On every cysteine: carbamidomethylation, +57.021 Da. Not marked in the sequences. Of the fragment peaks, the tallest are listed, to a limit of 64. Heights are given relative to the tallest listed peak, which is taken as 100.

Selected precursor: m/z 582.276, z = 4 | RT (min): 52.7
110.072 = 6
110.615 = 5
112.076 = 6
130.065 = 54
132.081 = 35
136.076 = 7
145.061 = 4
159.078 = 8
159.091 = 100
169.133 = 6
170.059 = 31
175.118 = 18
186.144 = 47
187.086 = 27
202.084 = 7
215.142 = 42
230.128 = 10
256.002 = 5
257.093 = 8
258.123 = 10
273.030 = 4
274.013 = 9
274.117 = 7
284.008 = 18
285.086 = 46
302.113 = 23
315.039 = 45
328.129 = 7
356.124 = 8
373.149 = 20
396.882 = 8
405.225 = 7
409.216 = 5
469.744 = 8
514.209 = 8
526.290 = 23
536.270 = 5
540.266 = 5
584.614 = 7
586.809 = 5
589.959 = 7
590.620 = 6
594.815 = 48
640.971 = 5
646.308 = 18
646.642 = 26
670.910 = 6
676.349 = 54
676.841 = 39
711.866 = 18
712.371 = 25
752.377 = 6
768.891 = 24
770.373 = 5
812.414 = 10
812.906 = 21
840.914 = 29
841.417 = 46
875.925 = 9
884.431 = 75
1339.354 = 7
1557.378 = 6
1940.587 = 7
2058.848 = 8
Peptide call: WDAWSGSNAYHIERLMSFR
Confidence in the match: 99%
Not ruled out: none found
Bonds covered: 15 of 18
From protein: Beta-crystallin A3 (CRYBA1, P05813)
Protein positions: 96-114
Neutral mass: 2325.075 Da
Order not fixed by the main ion series: W1-D2, R14-L15, S17-F18
Identified fragments: 110.072 [Imm-H], 136.076 [Imm-Y], 145.061 [internal SG], 159.091 [Imm-W], 175.118 [y1], 230.128 [internal AW-28], 258.123 [internal AW], 274.117 [a2], 302.113 [b2], 373.149 [b3], 396.882 [y9^3], 405.225 [y6^2], 409.216 [y3], 469.744 [y7^2], 526.290 [y8^2], 540.266 [y4], 589.959 [y15^3], 594.815 [y9^2], 676.349 [y10^2], 711.866 [y11^2], 712.371 [y11^2 iso1], 768.891 [y12^2], 812.414 [y13^2], 840.914 [y14^2], 841.417 [y14^2 iso1], 875.925 [y15-17^2], 884.431 [y15^2]

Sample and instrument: Origin (species): Homo sapiens. Digestion was done with trypsin. Fragmentation technique: HCD.